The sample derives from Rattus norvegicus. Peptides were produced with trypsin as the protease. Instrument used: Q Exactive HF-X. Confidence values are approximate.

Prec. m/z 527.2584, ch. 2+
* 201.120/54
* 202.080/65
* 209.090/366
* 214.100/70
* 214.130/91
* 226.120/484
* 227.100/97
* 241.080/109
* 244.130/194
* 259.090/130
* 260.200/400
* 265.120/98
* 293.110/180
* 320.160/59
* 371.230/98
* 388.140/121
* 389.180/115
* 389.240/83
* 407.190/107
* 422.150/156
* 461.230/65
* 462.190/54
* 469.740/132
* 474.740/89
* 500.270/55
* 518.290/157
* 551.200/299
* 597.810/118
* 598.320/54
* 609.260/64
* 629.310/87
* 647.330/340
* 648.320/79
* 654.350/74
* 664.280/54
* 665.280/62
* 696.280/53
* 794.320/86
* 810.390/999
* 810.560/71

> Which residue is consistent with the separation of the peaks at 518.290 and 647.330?
Gap 129.040: glutamate (E), residue mass 129.043.

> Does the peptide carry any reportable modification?
No modifications to list.

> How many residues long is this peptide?
8 residues long.

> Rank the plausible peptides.
DKYEEEIK
Estimated confidence: secure

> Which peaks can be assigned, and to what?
{"226.120": "b(2)-18", "227.100": "b(2)-17", "244.130": "b(2)", "260.200": "y(2)", "371.230": "y(3)-18", "389.180": "b(3)-18", "389.240": "y(3)", "407.190": "b(3)", "461.230": "y(7)-17^2", "469.740": "y(7)^2", "500.270": "y(4)-18", "518.290": "y(4)", "551.200": "internal YEEE", "629.310": "y(5)-18", "647.330": "y(5)", "665.280": "b(5)", "794.320": "b(6)", "810.390": "y(6)"}

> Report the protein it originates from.
Tropomyosin beta chain (Tpm2, P58775), residues 219 to 226; it is shared, with other genes numbering 5.

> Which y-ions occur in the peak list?
y2, y3, y4, y5, y6 and y7.